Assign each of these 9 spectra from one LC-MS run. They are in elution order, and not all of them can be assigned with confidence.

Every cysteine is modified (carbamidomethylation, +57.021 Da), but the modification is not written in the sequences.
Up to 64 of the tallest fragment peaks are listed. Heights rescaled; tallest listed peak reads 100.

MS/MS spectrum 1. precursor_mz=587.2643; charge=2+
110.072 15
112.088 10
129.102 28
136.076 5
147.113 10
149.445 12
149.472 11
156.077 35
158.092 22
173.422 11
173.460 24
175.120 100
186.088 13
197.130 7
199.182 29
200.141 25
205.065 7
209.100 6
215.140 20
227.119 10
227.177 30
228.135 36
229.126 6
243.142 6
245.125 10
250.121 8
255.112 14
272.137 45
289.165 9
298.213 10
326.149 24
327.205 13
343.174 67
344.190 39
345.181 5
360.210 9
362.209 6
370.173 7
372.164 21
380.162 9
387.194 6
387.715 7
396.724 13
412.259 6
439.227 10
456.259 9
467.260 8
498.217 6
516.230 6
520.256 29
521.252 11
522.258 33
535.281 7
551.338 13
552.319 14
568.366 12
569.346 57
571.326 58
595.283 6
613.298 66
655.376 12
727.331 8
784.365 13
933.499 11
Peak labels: 147.113 [y1], 387.194 [y3], 613.298 [y5], 727.331 [y6], 784.365 [y7], 129.102 [y1-H2O], 370.173 [y3-NH3], 595.283 [y5-H2O], 372.164 [b3-H2O], 215.140 [a2], 110.072 [immonium H]
Top candidate: EIM[Oxidation]GNPEH[Oxidation]SK (35%)
Observed mass: 1172.514 Da

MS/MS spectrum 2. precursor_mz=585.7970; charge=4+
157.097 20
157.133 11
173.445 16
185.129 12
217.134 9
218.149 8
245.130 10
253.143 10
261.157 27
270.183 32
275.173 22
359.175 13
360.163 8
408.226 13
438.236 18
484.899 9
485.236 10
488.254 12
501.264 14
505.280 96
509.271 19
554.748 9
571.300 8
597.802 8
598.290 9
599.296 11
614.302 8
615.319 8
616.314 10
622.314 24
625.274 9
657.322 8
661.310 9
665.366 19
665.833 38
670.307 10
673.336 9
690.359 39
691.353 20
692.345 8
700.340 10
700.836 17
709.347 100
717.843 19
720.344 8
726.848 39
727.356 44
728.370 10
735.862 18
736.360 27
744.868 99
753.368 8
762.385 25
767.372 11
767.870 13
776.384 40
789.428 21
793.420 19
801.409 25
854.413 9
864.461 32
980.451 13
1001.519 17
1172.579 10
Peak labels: 261.157 [y2], 408.226 [y3], 505.280 [y4], 253.143 [y4 2+], 690.359 [y6], 789.428 [y7], 599.296 [b5], 597.802 [b10 2+], 726.848 [b13 2+], 484.899 [b13 3+], 776.384 [b14 2+], 488.254 [y4-NH3], 616.314 [y5-NH3], 673.336 [y6-NH3], 717.843 [b13-H2O 2+], 767.372 [b14-H2O 2+], 767.870 [b14-NH3 2+], 571.300 [a5], 359.175 [internal PFN], 485.236 [b13 3+ iso1], 727.356 [b13 2+ iso1]
Top candidate: LGYQHKW[Oxidation]AGHNSGVVGQPFNK (35%)
Observed mass: 2339.159 Da

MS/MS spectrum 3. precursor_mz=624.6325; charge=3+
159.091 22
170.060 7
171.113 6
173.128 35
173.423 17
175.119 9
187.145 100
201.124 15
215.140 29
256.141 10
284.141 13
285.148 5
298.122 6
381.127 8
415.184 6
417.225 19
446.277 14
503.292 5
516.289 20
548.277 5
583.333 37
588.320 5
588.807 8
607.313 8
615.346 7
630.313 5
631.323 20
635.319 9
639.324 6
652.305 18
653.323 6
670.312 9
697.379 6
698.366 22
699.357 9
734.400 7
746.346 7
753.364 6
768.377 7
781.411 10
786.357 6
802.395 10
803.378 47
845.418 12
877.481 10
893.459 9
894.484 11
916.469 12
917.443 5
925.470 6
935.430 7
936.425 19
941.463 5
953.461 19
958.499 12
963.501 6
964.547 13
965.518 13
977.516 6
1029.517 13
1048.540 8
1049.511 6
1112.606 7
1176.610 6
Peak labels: 175.119 [y1], 446.277 [y4], 583.333 [y5], 698.366 [y6], 1029.517 [y9], 639.324 [y11 2+], 215.140 [b2], 894.484 [y8-CH4SO], 941.463 [y8-NH3], 965.518 [y9-CH4SO], 630.313 [y11-H2O 2+], 187.145 [a2], 381.127 [internal YGC]
Top candidate: TLYGCTFALM[Oxidation]N[Deamidated]HGLTR (85%)
PTMs: oxidation on M10 and deamidation on N11
Mass error: +2.7 ppm
Explained intensity: 33%
Observed mass: 1870.876 Da

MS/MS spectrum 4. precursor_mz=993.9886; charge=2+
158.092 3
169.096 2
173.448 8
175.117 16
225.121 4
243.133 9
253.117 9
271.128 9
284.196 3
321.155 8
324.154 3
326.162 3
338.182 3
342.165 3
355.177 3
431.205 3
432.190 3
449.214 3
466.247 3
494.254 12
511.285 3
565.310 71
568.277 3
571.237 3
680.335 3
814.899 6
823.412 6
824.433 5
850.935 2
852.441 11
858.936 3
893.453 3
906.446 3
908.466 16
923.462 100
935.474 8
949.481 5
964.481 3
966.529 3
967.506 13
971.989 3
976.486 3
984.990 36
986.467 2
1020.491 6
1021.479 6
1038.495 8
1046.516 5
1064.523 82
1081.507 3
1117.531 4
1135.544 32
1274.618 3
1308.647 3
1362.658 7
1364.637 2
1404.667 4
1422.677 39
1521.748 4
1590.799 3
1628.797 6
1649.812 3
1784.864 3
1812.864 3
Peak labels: none made
Top candidate: no reliable match
Observed mass: 1985.963 Da

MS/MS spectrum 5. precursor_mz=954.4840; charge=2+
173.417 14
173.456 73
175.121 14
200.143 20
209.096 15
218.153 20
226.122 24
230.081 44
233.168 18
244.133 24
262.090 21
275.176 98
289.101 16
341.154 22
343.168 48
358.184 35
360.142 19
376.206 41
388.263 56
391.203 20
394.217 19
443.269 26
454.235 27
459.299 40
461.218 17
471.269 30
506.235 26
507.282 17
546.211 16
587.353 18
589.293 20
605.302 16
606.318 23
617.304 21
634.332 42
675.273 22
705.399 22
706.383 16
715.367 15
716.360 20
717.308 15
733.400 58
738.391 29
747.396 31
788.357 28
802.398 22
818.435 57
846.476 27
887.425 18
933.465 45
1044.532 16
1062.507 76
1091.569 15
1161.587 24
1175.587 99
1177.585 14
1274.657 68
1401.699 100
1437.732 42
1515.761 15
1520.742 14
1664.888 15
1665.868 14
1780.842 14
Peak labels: 218.153 [y2], 275.176 [y3], 388.263 [y4], 459.299 [y5], 587.353 [y6], 747.396 [y7], 818.435 [y8], 933.465 [y9], 1062.507 [y10], 1175.587 [y11], 1274.657 [y12], 1437.732 [y13], 1664.888 [y15], 244.133 [b2], 358.184 [b3], 471.269 [b4], 634.332 [b5], 733.400 [b6], 846.476 [b7], 1161.587 [b10], 1520.742 [b13], 200.143 [y2-H2O], 226.122 [b2-H2O], 341.154 [b3-NH3], 454.235 [b4-NH3], 617.304 [b5-NH3], 716.360 [b6-NH3], 443.269 [a4], 230.081 [internal N[Deamidated]N], 289.101 [internal CQ], 343.168 [internal N[Deamidated]NL], 360.142 [internal ACQ], 391.203 [internal NLY], 506.235 [internal N[Deamidated]NLY]
Top candidate: KN[Deamidated]NLYVIEDACQAIGAK (85%); or KNN[Deamidated]LYVIEDACQAIGAK (10%)
Localization is not certain.
PTMs: deamidation on N2
Mass error: +4.0 ppm
Explained intensity: 64%
Observed mass: 1906.953 Da

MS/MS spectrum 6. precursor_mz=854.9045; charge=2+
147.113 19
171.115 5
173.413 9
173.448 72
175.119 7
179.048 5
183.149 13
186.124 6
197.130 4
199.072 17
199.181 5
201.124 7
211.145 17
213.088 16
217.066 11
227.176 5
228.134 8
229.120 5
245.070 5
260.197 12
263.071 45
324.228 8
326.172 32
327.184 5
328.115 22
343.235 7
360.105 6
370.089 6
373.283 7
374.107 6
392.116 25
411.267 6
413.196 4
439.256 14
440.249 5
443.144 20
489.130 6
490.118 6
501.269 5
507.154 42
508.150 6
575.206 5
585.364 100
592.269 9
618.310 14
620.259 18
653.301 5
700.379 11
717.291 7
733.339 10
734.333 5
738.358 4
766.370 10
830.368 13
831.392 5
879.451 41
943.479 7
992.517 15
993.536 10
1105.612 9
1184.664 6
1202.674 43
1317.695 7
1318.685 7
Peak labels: none made
Top candidate: unidentified
Observed mass: 1707.794 Da

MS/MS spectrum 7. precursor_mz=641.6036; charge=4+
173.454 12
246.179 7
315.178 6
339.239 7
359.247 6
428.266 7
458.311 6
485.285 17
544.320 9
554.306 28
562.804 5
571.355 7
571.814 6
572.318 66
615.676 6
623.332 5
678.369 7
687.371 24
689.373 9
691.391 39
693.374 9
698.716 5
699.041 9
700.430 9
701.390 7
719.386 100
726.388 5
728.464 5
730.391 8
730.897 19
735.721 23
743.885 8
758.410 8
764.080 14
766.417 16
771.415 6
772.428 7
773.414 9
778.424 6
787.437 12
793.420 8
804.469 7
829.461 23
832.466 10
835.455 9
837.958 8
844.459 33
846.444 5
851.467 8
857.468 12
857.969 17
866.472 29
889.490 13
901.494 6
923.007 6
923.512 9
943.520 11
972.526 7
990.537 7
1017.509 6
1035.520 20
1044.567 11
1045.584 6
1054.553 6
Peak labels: 246.179 [y2], 728.464 [y7], 1035.520 [y10], 687.371 [y13 2+], 730.897 [y14 2+], 787.437 [y15 2+], 837.958 [y16 2+], 866.472 [y17 2+], 923.007 [y18 2+], 615.676 [y18 3+], 315.178 [b3], 428.266 [b4], 485.285 [b5], 572.318 [b6], 719.386 [b7], 832.466 [b8], 889.490 [b9], 990.537 [b10], 735.721 [b22 3+], 773.414 [b23 3+], 1017.509 [y10-H2O], 678.369 [y13-H2O 2+], 778.424 [y15-H2O 2+], 829.461 [y16-NH3 2+], 857.468 [y17-H2O 2+], 857.969 [y17-NH3 2+], 554.306 [b6-H2O], 972.526 [b10-H2O], 804.469 [b16-H2O 2+], 544.320 [a6], 691.391 [a7], 339.239 [internal PLK], 923.512 [y18 2+ iso1]
Top candidate: RSAIGSFLGTLSPLKPGDLGAQIVK, carrying a calcium ion in place of two protons (+37.947 Da) at an undetermined site (90%)
Observed mass: 2562.385 Da

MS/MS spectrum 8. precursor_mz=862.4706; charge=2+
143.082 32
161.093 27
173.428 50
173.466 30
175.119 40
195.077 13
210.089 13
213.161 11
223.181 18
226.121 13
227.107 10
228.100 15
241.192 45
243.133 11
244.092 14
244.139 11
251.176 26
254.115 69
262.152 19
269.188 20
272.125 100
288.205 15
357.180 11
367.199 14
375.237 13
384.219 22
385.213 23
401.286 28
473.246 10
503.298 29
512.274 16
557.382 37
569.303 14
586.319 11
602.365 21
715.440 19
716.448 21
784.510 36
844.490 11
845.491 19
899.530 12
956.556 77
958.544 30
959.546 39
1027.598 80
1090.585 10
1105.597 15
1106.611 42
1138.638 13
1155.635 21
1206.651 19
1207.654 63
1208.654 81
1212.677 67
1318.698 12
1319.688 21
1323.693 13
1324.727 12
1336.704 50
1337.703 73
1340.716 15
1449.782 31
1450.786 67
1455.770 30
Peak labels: 175.119 [y1], 288.205 [y2], 401.286 [y3], 557.382 [y5], 784.510 [y7], 899.530 [y8], 956.556 [y9], 1027.598 [y10], 1155.635 [y11], 1212.677 [y12], 1340.716 [y13], 1455.770 [y14], 269.188 [b2], 384.219 [b3], 512.274 [b4], 569.303 [b5], 1138.638 [y11-NH3], 1323.693 [y13-NH3], 251.176 [b2-H2O], 241.192 [a2], 244.092 [internal AGD], 357.180 [internal LDQ]
Top candidate: [Acetyl]-LLDQGQAGDNIGVLLR (85%)
PTMs: acetylation on the N-terminus
Mass error: +0.1 ppm
Explained intensity: 35%
Observed mass: 1722.927 Da

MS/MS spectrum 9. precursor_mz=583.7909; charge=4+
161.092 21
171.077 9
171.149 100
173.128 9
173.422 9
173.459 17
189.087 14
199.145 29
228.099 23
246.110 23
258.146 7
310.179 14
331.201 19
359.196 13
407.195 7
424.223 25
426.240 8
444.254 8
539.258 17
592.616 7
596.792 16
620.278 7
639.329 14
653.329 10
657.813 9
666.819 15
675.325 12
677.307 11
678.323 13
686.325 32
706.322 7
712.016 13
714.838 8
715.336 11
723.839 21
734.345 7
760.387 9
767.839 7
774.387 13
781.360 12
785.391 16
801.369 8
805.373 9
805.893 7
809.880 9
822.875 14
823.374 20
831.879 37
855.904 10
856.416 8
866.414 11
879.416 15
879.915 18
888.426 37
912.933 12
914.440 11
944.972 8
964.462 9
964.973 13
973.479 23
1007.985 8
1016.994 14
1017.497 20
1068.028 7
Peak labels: none made
Top candidate: none found
Observed mass: 2331.134 Da

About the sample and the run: This sample is of Fusobacterium nucleatum subsp. nucleatum ATCC 23726 origin. Proteins alkylated, acetone precipitated and trypsin digested; peptides desalted and analysed by nano LC-MS/MS on an Orbitrap Fusion with PicoView ion source. Sample conditions: strain: ATCC 23726. Digest: trypsin. Acquisition details: instrument Orbitrap Fusion, fragmentation HCD.